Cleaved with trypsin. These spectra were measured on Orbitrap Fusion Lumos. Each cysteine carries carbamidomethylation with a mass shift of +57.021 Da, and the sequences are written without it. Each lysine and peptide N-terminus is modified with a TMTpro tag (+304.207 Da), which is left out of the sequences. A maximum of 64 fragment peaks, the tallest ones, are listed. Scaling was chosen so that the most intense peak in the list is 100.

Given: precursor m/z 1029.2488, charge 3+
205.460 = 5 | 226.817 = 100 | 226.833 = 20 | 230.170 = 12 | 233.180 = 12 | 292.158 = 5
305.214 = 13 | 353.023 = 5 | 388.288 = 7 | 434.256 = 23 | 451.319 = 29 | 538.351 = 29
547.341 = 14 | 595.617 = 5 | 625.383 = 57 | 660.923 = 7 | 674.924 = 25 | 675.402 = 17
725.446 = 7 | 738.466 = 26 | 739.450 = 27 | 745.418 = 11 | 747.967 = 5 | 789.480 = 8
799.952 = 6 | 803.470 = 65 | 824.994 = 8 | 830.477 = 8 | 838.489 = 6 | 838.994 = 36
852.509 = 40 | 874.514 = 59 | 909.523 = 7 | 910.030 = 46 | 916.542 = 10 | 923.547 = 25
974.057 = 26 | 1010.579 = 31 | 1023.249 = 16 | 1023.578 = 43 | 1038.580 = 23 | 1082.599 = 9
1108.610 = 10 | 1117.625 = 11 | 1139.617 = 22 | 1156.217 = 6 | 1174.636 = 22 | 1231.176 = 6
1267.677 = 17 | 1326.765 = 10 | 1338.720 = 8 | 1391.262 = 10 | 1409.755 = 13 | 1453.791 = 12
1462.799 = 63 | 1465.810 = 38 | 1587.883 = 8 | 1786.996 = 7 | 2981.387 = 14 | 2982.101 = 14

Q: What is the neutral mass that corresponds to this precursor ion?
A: A neutral mass of 3084.725 Da follows from (m/z − 1.00728) × 3.

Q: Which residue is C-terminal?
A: Lysine (K)

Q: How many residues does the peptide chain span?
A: 20 residues.

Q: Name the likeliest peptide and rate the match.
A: ELQQLKEQAAAQESANLSSK
Chance of being right: 99%
Other possibilities: nothing close

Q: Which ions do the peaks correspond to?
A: [(305.214, "intact tag"), (434.256, "b1"), (451.319, "y1"), (538.351, "y2"), (547.341, "b2"), (625.383, "y3"), (674.924, "b6++"), (675.402, "b3"), (738.466, "y4"), (739.450, "b7++"), (830.477, "b9-NH3++"), (838.994, "b9++"), (852.509, "y5"), (874.514, "b10++"), (910.030, "b11++"), (916.542, "b5"), (923.547, "y6"), (974.057, "b12++"), (1010.579, "y7"), (1023.249, "p-H2O+++"), (1023.578, "p-NH3+++"), (1038.580, "b13++"), (1108.610, "b15-H2O++"), (1117.625, "b15++"), (1139.617, "y8"), (1174.636, "b16++"), (1231.176, "b17++"), (1267.677, "y9"), (1338.720, "y10"), (1409.755, "y11")]